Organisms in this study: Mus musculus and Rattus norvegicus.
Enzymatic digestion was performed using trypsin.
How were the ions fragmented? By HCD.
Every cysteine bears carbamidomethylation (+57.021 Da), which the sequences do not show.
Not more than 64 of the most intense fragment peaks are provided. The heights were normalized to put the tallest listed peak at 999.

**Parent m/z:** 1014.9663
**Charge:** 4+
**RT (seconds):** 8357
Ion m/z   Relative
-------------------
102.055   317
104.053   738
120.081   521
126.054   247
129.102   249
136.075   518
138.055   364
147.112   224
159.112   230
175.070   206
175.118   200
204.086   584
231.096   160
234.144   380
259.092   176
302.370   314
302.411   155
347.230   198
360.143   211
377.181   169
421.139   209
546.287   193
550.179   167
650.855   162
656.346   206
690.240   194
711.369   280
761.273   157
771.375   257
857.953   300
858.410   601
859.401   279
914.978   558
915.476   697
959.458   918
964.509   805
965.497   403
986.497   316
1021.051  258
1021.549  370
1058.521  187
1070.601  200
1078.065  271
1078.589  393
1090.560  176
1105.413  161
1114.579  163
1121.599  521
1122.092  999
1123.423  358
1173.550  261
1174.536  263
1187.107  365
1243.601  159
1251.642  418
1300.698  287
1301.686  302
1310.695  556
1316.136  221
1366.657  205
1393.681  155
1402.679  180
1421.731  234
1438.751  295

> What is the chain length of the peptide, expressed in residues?
Peptide length = 37 residues.

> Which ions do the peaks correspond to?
[(147.112, "y1"), (234.144, "y2"), (347.230, "y3"), (986.497, "y8"), (1114.579, "y9"), (1310.695, "y11"), (1438.751, "y12"), (857.953, "y14^2+"), (914.978, "y15^2+"), (964.509, "y16^2+"), (1021.051, "y17^2+"), (1078.065, "y18^2+"), (1121.599, "y19^2+"), (1187.107, "y20^2+"), (1251.642, "y21^2+"), (1316.136, "y22^2+"), (1366.657, "y23^2+"), (175.070, "b2"), (421.139, "b4"), (550.179, "b5"), (1123.423, "b12"), (129.102, "y1-H2O"), (1421.731, "y12-NH3"), (711.369, "y12-NH3^2+"), (1393.681, "y24-NH3^2+"), (690.240, "b7-H2O"), (761.273, "b8-H2O"), (1105.413, "b12-H2O"), (231.096, "int TE"), (259.092, "int EE"), (360.143, "int TEE"), (377.181, "int VNY"), (102.055, "immonium E"), (104.053, "immonium M"), (120.081, "immonium F"), (136.075, "immonium Y"), (915.476, "y15^2+ 13C"), (1021.549, "y17^2+ 13C"), (1122.092, "y19^2+ 13C")]

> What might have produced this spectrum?
SSMDEGTAGSEAMATEEMSNLVNYIQPVKFESFEISK (prob. 99%)
Another precursor seems to contribute: SVSFEDSLFEECYFEDVTSSNTFFR, charge 3, m/z 1014.77; its peaks: y1 175.118, y6 771.375, y7 858.410, y8 959.458, y9 1058.521, y10 1173.550